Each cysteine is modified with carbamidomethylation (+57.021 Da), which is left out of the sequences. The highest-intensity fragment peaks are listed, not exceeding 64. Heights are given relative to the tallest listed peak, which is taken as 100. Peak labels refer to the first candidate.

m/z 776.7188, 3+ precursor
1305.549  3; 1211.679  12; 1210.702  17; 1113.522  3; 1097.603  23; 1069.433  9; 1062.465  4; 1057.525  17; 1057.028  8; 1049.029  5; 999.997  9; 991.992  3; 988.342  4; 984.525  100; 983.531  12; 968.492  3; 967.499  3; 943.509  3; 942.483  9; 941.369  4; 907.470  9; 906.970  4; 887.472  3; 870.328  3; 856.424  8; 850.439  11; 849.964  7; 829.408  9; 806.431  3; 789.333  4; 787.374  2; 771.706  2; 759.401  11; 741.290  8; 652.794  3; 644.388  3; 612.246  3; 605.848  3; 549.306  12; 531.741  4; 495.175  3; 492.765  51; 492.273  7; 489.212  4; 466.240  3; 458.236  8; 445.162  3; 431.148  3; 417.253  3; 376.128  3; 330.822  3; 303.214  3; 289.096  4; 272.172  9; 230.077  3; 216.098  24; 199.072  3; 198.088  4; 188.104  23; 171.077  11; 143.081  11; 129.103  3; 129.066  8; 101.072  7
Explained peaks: 303.214 y2+; 417.253 y3+; 644.388 y5+; 759.401 y6+; 887.472 y7+; 984.525 y8+; 492.765 y8++; 1097.603 y9+; 549.306 y9++; 1210.702 y10+; 605.848 y10++; 806.431 y13++; 849.964 y14++; 906.970 y15++; 942.483 y16++; 999.997 y17++; 1057.028 y18++; 216.098 b2+; 445.162 b4+; 129.103 y1-H2O+; 967.499 y8-NH3+; 198.088 b2-H2O+; 199.072 b2-NH3+; 612.246 b6-H2O+; 988.342 b9-NH3+; 188.104 a2+; 230.077 internal-ND; 289.096 internal-CQ; 376.128 internal-SCQ; 489.212 internal-SCQI; 101.072 immonium Q; 1057.525 y18++ iso1
Best hit: NTNDANSCQIIIPQN[+0.9840]QVNRK [85%]; NTNDANSCQIIIPQNQ[+0.9840]VNRK [5%]
Same sequence; the site is what is uncertain.
Mods: deamidation on N15; Calculated monoisotopic mass: 2327.1288 Da; Mass error: +2.5 ppm; Share of listed intensity explained: 67%; Precursor neutral mass: 2327.135 Da

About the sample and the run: In terms of species, the sample is from Homo sapiens. Experimental condition: method: Q Exactive, LC-MS/MS. Proteins were subjected to digestion with trypsin. Dissociation method: HCD.